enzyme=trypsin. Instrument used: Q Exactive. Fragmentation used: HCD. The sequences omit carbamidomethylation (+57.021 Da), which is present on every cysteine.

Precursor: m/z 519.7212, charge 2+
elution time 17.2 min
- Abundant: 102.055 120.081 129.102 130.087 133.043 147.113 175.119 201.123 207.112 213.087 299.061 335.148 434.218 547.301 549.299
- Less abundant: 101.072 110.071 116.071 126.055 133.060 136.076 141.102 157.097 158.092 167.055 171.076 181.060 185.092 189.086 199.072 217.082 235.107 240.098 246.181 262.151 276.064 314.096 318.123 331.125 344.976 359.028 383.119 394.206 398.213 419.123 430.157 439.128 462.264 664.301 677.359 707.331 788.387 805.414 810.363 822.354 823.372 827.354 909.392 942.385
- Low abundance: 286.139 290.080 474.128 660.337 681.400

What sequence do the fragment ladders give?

With a charge of 2+, the precursor at m/z 519.7212 amounts to 1037.428 Da as a neutral molecule.

y series, read from the C-terminus, starting from water plus a proton (19.018):
y1 175.119: +156.101 = R
y2 335.148: +160.029 = C(+57.02)
y3 434.218: +99.070 = V
y4 547.301: +113.083 = L/I
y5 707.331: +160.030 = C(+57.02)
y6 822.354: +115.023 = D
y7 909.392: +87.038 = S
MH+ - last y ion: 129.04 = E

Sequence matched: ESDCLVCR (theoretical mass 1037.427 Da). The ladders do not distinguish L from I.

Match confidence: confident, 99%
Annotated peaks:
175.12 y1
335.15 y2
434.22 y3
547.30 y4
707.33 y5
822.35 y6
909.39 y7
217.08 b2
158.09 y1-NH3
318.12 y2-NH3
199.07 b2-H2O
314.10 b3-H2O
474.13 b4-H2O
102.06 a1
189.09 a2
133.04 imm(C(cam))